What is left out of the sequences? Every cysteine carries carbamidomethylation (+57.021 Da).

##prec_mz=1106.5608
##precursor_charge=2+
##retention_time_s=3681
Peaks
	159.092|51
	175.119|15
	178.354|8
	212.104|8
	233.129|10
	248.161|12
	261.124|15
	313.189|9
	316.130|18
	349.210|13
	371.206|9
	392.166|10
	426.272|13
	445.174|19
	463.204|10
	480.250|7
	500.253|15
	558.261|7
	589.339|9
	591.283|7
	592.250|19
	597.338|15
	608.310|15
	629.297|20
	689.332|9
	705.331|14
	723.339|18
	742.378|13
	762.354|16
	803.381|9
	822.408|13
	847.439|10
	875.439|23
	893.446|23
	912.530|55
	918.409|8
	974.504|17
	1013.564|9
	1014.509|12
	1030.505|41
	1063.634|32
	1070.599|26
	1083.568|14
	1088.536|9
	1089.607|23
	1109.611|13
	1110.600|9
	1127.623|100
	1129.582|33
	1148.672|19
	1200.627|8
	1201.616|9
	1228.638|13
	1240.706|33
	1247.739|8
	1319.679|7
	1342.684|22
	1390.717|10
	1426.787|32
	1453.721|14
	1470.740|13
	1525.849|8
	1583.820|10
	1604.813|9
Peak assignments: 248.161 = y2+ +TK, 349.210 = y3+ +T, 480.250 = y4+ +M, 608.310 = y5+ +Q, 723.339 = y6+ +D, 822.408 = y7+ +V, 893.446 = y8+ +A, 1030.505 = y9+ +H, 1129.582 = y10+ +V, 1228.638 = y11+ +V, 1342.684 = y12+ +N, 1470.740 = y13+ +Q, 1583.820 = y14+ +L, 1014.509 = y17++ +WEE, 371.206 = b3+ +AIW, 500.253 = b4+ +E, 629.297 = b5+ +E, 742.378 = b6+ +L, 1319.679 = b11+, 1390.717 = b12+ +A, 1604.813 = b14+ +VD, 591.283 = y5-NH3+, 705.331 = y6-H2O+, 875.439 = y8-H2O+, 1453.721 = y13-NH3+, 313.189 = internal-NVV, 316.130 = internal-WE, 445.174 = internal-WEE, 558.261 = internal-IWEE, 159.092 = immonium W
Top hit: AIWEELQNVVHAVDQMTTK
Est. probability: 0.99
Mods: none
Elemental formula: C97H154N26O31S
Precursor error: +3.5 ppm
Intensity explained: 45%
Backbone bonds with an ion: 16 of 18
Source protein: Protein BOLA4, chloroplastic/mitochondrial (BOLA4, Q9LF68)
Measured neutral mass: 2211.107 Da
Stretches of unproven order: A1-I2, T18-K19

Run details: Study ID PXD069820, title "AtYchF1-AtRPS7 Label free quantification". Sampled organism(s): Arabidopsis thaliana. Experimental condition: material: whole seedlings; time: 11 days old. Cleaved with trypsin. Recorded with HCD fragmentation (instrument: Orbitrap Fusion Lumos).